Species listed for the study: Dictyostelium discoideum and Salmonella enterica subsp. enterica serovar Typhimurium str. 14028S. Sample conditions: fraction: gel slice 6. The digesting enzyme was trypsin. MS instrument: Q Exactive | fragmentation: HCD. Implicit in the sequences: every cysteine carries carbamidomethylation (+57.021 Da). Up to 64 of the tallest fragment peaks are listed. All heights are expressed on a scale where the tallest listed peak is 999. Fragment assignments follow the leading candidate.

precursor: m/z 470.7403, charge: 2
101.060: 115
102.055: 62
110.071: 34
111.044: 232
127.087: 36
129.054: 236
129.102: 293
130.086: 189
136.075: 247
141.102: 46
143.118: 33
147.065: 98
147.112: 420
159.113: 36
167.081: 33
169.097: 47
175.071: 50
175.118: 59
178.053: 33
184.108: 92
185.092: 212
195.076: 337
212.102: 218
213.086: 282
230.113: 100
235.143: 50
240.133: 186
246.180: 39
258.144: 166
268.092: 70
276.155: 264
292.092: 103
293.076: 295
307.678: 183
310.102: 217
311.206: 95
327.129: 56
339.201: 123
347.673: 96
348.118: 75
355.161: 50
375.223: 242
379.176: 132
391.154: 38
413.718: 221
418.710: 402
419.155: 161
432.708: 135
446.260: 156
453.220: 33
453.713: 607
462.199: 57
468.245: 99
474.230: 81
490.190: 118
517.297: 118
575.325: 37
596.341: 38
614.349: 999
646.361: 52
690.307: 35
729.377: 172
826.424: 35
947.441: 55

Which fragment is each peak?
{"y1": 147.112, "y2": 276.155, "y3": 375.223, "y4": 446.260, "y5": 517.297, "y6": 614.349, "y6^2": 307.678, "y7": 729.377, "y8": 826.424, "y8^2": 413.718, "b2": 212.102, "b3": 327.129, "y1-18": 129.102, "y1-17": 130.086, "y2-18": 258.144, "y6-18": 596.341, "b2-17": 195.076, "b3-17": 310.102, "a2": 184.108, "int(PA-28)": 141.102, "int(PA)": 169.097, "int(PD-28)": 185.092, "int(PD)": 213.086, "int(PAA)": 240.133, "int(PAAV)": 339.201, "int(DPAA)": 355.161, "int(PAAVE)": 468.245, "imm E": 102.055}

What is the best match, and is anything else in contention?
NPDPAAVEK (prob. 99%)